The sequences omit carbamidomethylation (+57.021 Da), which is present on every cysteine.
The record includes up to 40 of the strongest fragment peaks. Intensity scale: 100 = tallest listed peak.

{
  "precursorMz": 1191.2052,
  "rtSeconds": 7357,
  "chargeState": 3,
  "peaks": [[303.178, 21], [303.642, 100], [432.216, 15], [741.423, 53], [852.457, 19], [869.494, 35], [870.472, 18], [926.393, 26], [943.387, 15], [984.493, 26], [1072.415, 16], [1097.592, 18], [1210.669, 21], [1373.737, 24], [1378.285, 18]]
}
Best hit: M(+15.99)PGQTEDPAELM(+15.99)LENYDTMYLLDQPVLEQR
Probability: 50%
Other candidates: M(+15.99)PGQTEDPAELMLENYDTM(+15.99)YLLDQPVLEQR - 35%; MPGQTEDPAELM(+15.99)LENYDTM(+15.99)YLLDQPVLEQR - 5%
The site of the modification is ambiguous.
Source protein: Ribosomal biogenesis protein LAS1L (LAS1L, Q9Y4W2)
Position in protein: 655-684
Fragment assignments, assuming the first: 303.18 [y2] | 432.22 [y3] | 741.42 [y6] | 852.46 [y7-NH3] | 869.49 [y7] | 943.39 [b9] | 984.49 [y8] | 1072.42 [b10] | 1097.59 [y9] | 1210.67 [y10] | 1373.74 [y11]

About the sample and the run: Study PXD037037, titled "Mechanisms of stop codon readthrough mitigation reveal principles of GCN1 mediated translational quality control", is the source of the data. Species listed for the study: Caenorhabditis elegans and Homo sapiens. The digestion used trypsin. The spectra come from Q Exactive HF, and fragmentation was by HCD.